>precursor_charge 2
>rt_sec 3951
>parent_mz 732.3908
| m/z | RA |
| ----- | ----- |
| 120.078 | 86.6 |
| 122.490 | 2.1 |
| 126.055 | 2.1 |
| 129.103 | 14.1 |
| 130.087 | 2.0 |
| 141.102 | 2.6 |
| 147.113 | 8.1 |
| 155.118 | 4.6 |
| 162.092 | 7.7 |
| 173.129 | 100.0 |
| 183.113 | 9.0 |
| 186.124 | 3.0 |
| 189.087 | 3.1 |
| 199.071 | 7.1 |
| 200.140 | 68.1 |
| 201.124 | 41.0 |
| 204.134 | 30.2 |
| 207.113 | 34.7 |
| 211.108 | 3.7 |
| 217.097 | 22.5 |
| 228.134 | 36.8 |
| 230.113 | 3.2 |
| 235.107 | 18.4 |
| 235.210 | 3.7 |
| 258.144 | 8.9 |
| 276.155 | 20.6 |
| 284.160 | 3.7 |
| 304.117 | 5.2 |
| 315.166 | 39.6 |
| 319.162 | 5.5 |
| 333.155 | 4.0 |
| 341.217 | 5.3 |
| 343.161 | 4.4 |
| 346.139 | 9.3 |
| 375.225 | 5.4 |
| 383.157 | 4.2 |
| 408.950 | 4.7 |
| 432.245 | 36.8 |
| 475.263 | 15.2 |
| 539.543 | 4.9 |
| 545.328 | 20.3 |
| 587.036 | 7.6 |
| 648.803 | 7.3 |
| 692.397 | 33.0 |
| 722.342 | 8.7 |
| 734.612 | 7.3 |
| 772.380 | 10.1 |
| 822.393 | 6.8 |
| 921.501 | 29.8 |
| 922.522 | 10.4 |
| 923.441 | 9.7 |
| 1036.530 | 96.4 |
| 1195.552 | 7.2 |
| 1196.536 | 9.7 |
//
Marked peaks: 120.078 imm. F, 129.103 y1-H2O, 130.087 y1-NH3, 147.113 y1, 173.129 a2, 183.113 b2-H2O, 200.140 int(LN-CO), 201.124 b2, 228.134 int(LN), 230.113 int(TQ), 258.144 y2-H2O, 276.155 y2, 315.166 b3, 341.217 int(LNL), 343.161 int(NLD), 375.225 y3, 432.245 y4, 545.328 y5, 692.397 y6, 772.380 b7, 921.501 y8, 1036.530 y9
Rank 1: SLNLDTQFLGVEK [very high, 99%]
PTMs: none; Molecular formula: C65H106N16O22; Theoretical neutral mass: 1462.7668 Da; Backbone bonds with an ion: 10 of 12; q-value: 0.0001; Order taken from the database: S1-L2, T6-Q7

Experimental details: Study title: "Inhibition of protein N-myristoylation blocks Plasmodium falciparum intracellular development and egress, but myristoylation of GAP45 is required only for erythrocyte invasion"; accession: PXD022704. Source organism: Plasmodium falciparum 3D7. Recorded for this sample: strain: 3D7; material: schizont-stage parasites (saponin-lysed infected erythrocytes); treatment: vehicle (DMSO); time: 11 hours labelling, 34 to 45 hours post-invasion; medium: RPMI 1640 with Albumax II; extract: YnMyr-labelled proteins, neutravidin enriched. Protein digestion was performed with trypsin. The data come from Q Exactive.